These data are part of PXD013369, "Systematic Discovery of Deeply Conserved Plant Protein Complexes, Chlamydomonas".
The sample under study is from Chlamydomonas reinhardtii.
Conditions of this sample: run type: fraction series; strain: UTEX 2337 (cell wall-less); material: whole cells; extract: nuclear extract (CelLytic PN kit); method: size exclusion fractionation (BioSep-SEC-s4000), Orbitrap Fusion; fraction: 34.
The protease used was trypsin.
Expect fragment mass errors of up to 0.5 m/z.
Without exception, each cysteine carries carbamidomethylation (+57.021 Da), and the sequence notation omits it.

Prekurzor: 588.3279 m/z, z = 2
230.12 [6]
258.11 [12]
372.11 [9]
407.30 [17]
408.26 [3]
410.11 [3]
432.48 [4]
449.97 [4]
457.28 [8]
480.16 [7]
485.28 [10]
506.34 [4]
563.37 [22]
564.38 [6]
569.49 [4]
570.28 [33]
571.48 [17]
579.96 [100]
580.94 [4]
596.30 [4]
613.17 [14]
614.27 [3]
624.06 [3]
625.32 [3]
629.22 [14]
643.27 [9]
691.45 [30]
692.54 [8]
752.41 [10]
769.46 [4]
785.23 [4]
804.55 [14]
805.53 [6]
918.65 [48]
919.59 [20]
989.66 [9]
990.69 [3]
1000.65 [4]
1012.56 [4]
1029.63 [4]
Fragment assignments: {"230.12": "a2", "258.11": "b2", "372.11": "b3", "407.30": "y3", "408.26": "y3+i", "457.28": "a4", "485.28": "b4", "506.34": "y4", "563.37": "y5", "564.38": "y5+i", "596.30": "b5-NH3", "691.45": "y6", "692.54": "y6+i", "752.41": "b7-NH3", "769.46": "b7", "804.55": "y7", "805.53": "y7+i", "918.65": "y8", "919.59": "y8+i", "989.66": "y9", "990.69": "y9+i", "1012.56": "b9-NH3", "1029.63": "b9"}
Proposed sequence: WANIQGVFLK
Match probability: 0.99
Mods: none; Molecular formula: C57H86N14O13; Calculated monoisotopic mass: 1174.6499 Da; Error: -7.3 ppm; Matched intensity: 53%; Bonds covered: 8 of 9; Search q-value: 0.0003; Taxon: Chlamydomonas reinhardtii; Residues the ladder does not order: F8-L9